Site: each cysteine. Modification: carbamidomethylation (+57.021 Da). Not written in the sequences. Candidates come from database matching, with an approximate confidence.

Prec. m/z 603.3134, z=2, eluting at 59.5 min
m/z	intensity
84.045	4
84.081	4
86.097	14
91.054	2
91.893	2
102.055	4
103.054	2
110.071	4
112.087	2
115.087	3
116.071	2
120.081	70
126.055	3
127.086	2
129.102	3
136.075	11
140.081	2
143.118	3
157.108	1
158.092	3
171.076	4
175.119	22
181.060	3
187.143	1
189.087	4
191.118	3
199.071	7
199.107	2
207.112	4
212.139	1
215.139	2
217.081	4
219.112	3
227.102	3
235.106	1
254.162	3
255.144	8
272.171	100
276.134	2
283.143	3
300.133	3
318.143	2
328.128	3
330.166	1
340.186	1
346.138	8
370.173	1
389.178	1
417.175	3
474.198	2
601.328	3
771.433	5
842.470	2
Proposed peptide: ESFAGITLDPR - very high, 99%
Theoretical neutral mass: 1204.6088 Da | Intensity explained: 81% | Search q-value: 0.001 | Neutral mass: 1204.612 Da
Explained peaks:
84.05 immonium E-H2O
86.10 immonium L/I
102.06 a1
112.09 immonium R-NH3
120.08 immonium F
157.11 y1-H2O
158.09 y1-NH3
175.12 y1
187.14 internal IT-CO
189.09 a2
191.12 internal FA-CO
199.07 b2-H2O
207.11 internal SF-CO
215.14 internal IT
217.08 b2
219.11 internal FA
235.11 internal SF
254.16 y2-H2O
255.14 y2-NH3
272.17 y2
276.13 internal FAG
330.17 internal TLD
346.14 b3-H2O
370.17 y3-NH3
417.18 b4-H2O
474.20 b5-H2O
601.33 y5
771.43 y7
842.47 y8

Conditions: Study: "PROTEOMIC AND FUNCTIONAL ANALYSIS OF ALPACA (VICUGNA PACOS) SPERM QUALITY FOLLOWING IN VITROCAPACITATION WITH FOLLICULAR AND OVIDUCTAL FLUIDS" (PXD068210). Sample source (organism): Vicugna pacos. Digested with trypsin. The peptide ions were fragmented by HCD; the mass spectrometer was Q Exactive.